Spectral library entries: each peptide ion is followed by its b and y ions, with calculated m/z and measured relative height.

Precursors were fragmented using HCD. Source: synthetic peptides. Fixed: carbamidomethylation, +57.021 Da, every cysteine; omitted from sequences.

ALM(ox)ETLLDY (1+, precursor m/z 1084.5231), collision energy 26
182.081 6 y1
185.128 14 b2
297.108 29 y2
332.164 177 b3
410.192 51 y3
461.206 262 b4
523.276 21 y4
562.254 678 b5
624.324 56 y5
675.338 999 b6
753.367 39 y6
788.422 650 b7
900.402 48 y7
903.449 312 b8

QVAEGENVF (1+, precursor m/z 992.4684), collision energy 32
166.086 86 y1
228.134 999 b2
265.155 128 y2
299.171 789 b3
428.214 353 b4
485.235 201 b5
614.278 433 b6
728.321 354 b7
827.389 196 b8

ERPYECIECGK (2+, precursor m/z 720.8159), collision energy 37
147.113 315 y1
204.134 720 y2
286.151 386 b2
338.158 37 b5++
364.165 999 y3
418.174 106 b6++
474.716 29 b7++
493.208 226 y4
529.718 14 y8++
546.267 120 b4
578.244 62 y9++
606.292 79 y5
656.295 115 y10++
675.310 482 b5
766.322 105 y6
835.340 599 b6
895.365 83 y7
948.424 295 b7
1058.428 52 y8
1077.467 671 b8
1155.481 160 y9
1237.498 71 b9
1294.519 95 b10

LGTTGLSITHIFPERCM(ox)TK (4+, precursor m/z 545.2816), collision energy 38
147.113 305 y1
171.113 999 b2
248.160 146 y2
272.160 277 b3
356.167 69 y5++
373.208 36 b4
395.196 74 y3
430.230 61 b5
445.550 195 y10+++
469.215 329 y7++
479.232 138 y11+++
516.927 41 y12+++
542.749 316 y8++
545.938 227 y13+++
583.632 58 y14+++
595.310 35 b16+++
599.291 286 y9++
602.639 122 y15+++
636.322 241 y16+++
667.821 439 y10++
711.328 70 y5
718.345 529 y11++
774.887 137 y12++
818.403 589 y13++
874.945 72 y14++
903.456 331 y15++
937.423 730 y7
953.979 45 y16++
1084.491 647 y8
1197.575 233 y9
1334.634 81 y10
1435.682 44 y11

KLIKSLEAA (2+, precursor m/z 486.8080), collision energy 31
161.092 951 y2
242.186 457 b2
355.270 498 b3
442.284 313 b8++
483.365 236 b4
618.346 458 y6
731.430 999 y7
812.524 617 b7
844.514 414 y8

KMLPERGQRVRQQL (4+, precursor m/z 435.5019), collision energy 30
132.102 7 y1
260.143 4 b2
373.227 5 b3
380.895 22 y9+++
451.263 10 b11+++
456.260 91 y11+++
492.789 10 y8++
493.949 259 b12+++
493.955 259 y12+++
537.635 999 y13+++
683.887 14 y11++

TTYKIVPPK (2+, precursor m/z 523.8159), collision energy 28
147.113 64 y1
203.103 177 b2
244.166 286 y2
341.218 999 y3
353.710 16 b6++
366.166 22 b3
402.237 124 b7++
422.768 200 y7++
440.287 111 y4
450.763 16 b8++
473.292 135 y8++
494.261 65 b4
553.371 123 y5
607.345 170 b5
681.466 165 y6
706.413 549 b6
803.466 160 b7
844.529 338 y7
900.519 14 b8
945.577 24 y8

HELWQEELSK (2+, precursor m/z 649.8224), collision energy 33
147.113 203 y1
234.145 491 y2
267.109 999 b2
347.229 216 y3
347.669 26 b5++
380.193 253 b3
412.190 61 b6++
476.271 143 y4
476.712 37 b7++
566.272 138 b4
576.770 23 b9++
605.314 133 y5
694.331 179 b5
733.373 155 y6
823.373 206 b6
919.452 337 y7
952.416 363 b7
1032.536 705 y8
1065.500 166 b8
1152.532 75 b9
1161.579 385 y9

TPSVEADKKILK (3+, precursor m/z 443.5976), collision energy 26
147.113 102 y1
199.108 192 b2
251.192 10 y4++
260.197 41 y2
286.140 11 b3
315.239 328 y5++
372.753 8 y6++
373.281 25 y3
385.208 23 b4
408.271 102 y7++
472.792 106 y8++
478.756 11 b9++
501.376 57 y4
514.251 24 b5
522.327 112 y9++
535.298 36 b10++
565.843 999 y10++
585.288 8 b6
591.840 57 b11++
614.369 763 y11++
629.471 24 y5
700.315 84 b7
744.498 13 y6
815.535 32 y7
944.578 47 y8
956.505 5 b9
1130.678 4 y10

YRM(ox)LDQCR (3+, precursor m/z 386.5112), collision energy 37
160.589 33 b2++
175.119 601 y1
234.107 268 b3++
320.172 999 b2
335.150 419 y2
463.208 641 y3
467.207 414 b3
578.235 242 y4
580.291 67 b4
691.319 33 y5
695.318 32 b5

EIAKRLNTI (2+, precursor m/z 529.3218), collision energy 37
132.102 76 y1
233.150 117 y2
243.134 115 b2
372.740 21 y6++
408.259 103 y7++
413.251 36 b7++
442.266 7 b4
463.775 92 b8++
464.801 53 y8++
598.367 50 b5
616.378 157 y5
711.451 17 b6
744.473 244 y6
815.510 999 y7
825.494 71 b7
926.542 31 b8
928.594 39 y8

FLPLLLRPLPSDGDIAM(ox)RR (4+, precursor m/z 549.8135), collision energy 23
175.119 2 y1
261.160 114 b2
331.692 14 y5++
358.213 2 b3
417.716 10 y7++
427.287 3 b7++
471.297 2 b4
500.596 3 y13+++
538.291 14 y14+++
567.272 4 y10++
575.986 29 y15+++
584.381 3 b5
613.680 23 y16+++
646.031 999 y17+++
672.340 17 y12++
683.726 13 y18+++

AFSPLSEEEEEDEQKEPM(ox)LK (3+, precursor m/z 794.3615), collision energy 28
147.113 91 y1
219.113 618 b2
260.197 39 y2
306.145 312 b3
504.285 331 y4
509.766 52 y8++
567.279 72 y9++
631.800 37 y10++
633.328 92 y5
696.322 39 y11++
760.843 57 y12++
825.364 171 y13++
889.885 233 y14++
933.401 999 y15++
989.944 274 y16++
990.441 334 b9
1038.470 886 y17++
1081.986 626 y18++
1133.551 49 y9

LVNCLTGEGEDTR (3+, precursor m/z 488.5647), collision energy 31
175.119 236 y1
213.160 209 b2
276.167 136 y2
327.203 149 b3
391.194 499 y3
487.233 405 b4
520.236 206 y4
577.258 999 y5
600.317 77 b5
701.365 44 b6
706.300 168 y6
758.387 64 b7
763.322 572 y7
864.369 208 y8
887.429 15 b8
977.453 51 y9